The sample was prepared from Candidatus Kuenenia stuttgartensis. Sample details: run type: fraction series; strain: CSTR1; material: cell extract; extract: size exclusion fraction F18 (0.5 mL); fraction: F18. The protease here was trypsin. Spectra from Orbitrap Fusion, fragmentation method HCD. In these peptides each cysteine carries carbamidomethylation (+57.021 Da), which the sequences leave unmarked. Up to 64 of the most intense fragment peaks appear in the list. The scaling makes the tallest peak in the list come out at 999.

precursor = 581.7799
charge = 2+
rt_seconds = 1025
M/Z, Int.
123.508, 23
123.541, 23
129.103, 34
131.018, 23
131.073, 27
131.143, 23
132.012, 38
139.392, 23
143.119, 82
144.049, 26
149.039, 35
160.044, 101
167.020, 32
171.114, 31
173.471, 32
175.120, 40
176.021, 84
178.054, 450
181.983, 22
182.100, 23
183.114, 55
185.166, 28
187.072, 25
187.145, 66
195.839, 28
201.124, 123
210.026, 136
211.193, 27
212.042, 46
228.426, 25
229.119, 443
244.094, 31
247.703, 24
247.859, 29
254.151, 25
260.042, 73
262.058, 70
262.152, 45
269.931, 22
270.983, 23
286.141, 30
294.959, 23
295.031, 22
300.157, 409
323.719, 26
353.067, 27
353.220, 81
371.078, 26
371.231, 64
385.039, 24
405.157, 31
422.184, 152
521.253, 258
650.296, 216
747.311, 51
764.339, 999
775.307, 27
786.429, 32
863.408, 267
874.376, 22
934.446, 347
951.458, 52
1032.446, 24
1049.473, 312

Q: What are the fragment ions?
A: 143.119 (int(AV-CO)), 171.114 (int(AV)), 175.120 (y1), 187.072 (int(DA)), 201.124 (a2), 229.119 (b2), 244.094 (int(NE)), 262.152 (y2), 286.141 (int(DAV)), 300.157 (b3), 405.157 (y3-NH3), 422.184 (y3), 521.253 (y4), 650.296 (y5), 747.311 (y6-NH3), 764.339 (y6), 863.408 (y7), 934.446 (y8), 1032.446 (y9-NH3), 1049.473 (y9)

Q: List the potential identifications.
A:
#1 IDAVNEVCSR [very strong]

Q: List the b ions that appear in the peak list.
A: b2 and b3.

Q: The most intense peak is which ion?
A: That peak, m/z 764.339, is y6: the last 6 residues (NEVCSR), charge 1+.